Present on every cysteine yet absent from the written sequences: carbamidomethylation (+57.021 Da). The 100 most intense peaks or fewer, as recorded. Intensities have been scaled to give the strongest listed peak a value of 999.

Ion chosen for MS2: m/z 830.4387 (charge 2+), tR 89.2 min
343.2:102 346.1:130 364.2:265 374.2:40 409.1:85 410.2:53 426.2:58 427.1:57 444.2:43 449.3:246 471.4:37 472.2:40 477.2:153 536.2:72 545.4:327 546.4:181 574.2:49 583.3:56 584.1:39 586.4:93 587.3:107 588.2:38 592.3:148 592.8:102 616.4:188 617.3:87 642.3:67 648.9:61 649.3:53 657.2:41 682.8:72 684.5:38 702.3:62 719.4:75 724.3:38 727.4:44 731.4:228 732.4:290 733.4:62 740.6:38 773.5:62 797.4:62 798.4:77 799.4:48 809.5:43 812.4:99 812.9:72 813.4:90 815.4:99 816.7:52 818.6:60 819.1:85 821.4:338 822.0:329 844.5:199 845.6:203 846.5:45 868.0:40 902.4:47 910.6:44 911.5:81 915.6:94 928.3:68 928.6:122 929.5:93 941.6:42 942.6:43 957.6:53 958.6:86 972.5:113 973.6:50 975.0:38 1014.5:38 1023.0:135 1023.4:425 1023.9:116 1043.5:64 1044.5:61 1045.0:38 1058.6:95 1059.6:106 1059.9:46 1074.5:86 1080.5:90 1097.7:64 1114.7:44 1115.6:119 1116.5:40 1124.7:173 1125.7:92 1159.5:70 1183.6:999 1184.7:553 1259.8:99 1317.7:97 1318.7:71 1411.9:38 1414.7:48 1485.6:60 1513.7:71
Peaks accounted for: [(343.2, "y3 +PVK"), (471.4, "y4 +Q"), (719.4, "y6 +TF"), (818.6, "y7 +V"), (915.6, "y8 +P"), (972.5, "y9 +G"), (1183.6, "y11 +PN"), (592.3, "y11 2+"), (648.9, "y12 2+ +L"), (1411.9, "y13 +D"), (364.2, "b3 +FTD"), (477.2, "b4 +L"), (574.2, "b5 +P"), (941.6, "b9"), (1317.7, "b12 +TFQ"), (1414.7, "b13 +P"), (1513.7, "b14 +V"), (702.3, "y6-NH3"), (346.1, "b3-H2O"), (727.4, "b7-H2O"), (449.3, "a4"), (1014.5, "a10"), (821.4, "precursor-H2O 2+"), (973.6, "y9 iso1"), (1184.7, "y11 iso1"), (1318.7, "b12 iso1")]
Top candidate: FTDLPNGPVTFQPVK (prob. 98%)
PTMs: none | Molecular formula: C78H118N18O22 | Intensity explained: 37% | Bonds covered: 12 of 14 | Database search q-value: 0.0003 | Species: Prymnesium parvum | Neutral mass: 1658.863 Da

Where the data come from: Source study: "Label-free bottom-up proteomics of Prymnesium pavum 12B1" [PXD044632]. Taxon: Prymnesium parvum. Conditions of this sample: strain: 12B1; material: lyophilized cell pellet; extract: tryptic peptides (urea/SDS lysate). Enzymatic digestion was performed using trypsin. The instrument was Orbitrap Fusion, and the fragmentation method was CID. Low-resolution MS/MS; allow 0.5 m/z on fragment masses.